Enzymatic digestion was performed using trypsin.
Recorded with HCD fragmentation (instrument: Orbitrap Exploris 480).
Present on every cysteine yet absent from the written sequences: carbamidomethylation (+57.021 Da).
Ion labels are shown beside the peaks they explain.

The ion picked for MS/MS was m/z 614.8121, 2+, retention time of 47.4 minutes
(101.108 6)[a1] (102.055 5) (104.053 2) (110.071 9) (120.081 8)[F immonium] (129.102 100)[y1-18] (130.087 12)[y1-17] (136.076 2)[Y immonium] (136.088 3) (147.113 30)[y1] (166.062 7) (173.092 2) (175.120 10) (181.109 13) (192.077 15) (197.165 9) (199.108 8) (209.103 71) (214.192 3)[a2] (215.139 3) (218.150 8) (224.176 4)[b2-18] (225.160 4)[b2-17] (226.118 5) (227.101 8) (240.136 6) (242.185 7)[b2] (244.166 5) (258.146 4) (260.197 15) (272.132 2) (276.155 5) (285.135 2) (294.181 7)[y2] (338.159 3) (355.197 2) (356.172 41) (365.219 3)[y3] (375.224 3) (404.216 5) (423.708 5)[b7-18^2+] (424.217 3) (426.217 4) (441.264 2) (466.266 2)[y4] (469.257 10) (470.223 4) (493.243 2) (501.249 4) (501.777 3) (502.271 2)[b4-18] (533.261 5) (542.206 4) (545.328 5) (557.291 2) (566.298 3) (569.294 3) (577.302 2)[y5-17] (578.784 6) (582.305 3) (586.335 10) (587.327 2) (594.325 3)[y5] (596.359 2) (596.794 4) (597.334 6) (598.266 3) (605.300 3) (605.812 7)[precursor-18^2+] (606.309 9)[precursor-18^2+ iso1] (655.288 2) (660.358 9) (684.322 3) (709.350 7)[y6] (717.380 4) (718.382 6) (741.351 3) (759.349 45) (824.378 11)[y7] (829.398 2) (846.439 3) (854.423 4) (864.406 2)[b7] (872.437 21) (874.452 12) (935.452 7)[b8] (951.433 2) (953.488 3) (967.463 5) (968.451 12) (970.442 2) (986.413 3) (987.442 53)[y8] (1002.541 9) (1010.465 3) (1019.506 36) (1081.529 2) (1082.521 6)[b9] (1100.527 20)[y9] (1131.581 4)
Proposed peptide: KIYDDQTAFK
How sure: 0.99
Error: -3.2 ppm
Bonds covered: 9 of 9
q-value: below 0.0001
Measured neutral mass: 1227.610 Da
Order not shown by the fragments: none
Probable second peptide in the scan: AHFLPEEGEAK (2+, m/z 614.30): b2 209.103, y2 218.150, b3 356.172, y4 404.216, b4 469.257, y5 533.261, y7 759.349, y8 872.437, b9 1010.465, y9 1019.506